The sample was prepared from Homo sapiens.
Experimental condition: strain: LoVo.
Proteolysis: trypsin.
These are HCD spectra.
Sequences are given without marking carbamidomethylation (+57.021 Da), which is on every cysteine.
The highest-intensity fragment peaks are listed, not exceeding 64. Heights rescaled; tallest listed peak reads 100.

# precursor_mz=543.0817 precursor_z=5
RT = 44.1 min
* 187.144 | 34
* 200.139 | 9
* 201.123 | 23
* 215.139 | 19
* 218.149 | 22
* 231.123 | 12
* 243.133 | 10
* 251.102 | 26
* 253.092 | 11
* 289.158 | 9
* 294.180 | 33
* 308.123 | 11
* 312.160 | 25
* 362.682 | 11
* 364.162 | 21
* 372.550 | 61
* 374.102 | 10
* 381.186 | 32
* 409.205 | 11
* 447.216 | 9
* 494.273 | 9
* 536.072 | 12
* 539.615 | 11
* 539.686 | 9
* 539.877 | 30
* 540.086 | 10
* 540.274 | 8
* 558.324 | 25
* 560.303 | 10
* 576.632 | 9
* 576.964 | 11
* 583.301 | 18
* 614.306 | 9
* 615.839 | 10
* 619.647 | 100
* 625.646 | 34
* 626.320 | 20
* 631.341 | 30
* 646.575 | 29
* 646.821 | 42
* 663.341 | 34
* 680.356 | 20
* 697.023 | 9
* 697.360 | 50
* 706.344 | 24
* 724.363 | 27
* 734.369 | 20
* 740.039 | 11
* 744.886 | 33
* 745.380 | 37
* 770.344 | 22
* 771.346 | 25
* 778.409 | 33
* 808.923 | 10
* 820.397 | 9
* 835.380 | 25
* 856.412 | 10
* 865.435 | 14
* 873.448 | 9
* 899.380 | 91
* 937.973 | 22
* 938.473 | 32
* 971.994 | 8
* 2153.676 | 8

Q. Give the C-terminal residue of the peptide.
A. Lysine, i.e. K.

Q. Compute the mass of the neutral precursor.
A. Applying (m/z − 1.00728) × 5 yields 2710.372 Da.

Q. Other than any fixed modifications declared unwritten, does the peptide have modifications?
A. No, none.

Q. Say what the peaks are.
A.
200.139: y2-H2O
201.123: y2-NH3
218.149: y2
312.160: b5++
362.682: b6++
364.162: b3-NH3
372.550: y9+++
381.186: b3
494.273: b4
539.615: y13+++
558.324: y9++
615.839: y10++
625.646: y15+++
663.341: y16+++
680.356: y11++
697.023: y17+++
706.344: b6-H2O
724.363: b6
740.039: y18+++
744.886: y12++
808.923: y13++
873.448: y14++
937.973: y15++
938.473: y15++ iso1

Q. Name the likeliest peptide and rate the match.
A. KHDIETIEEKEEDLKREEEIAK
Conf.: 99%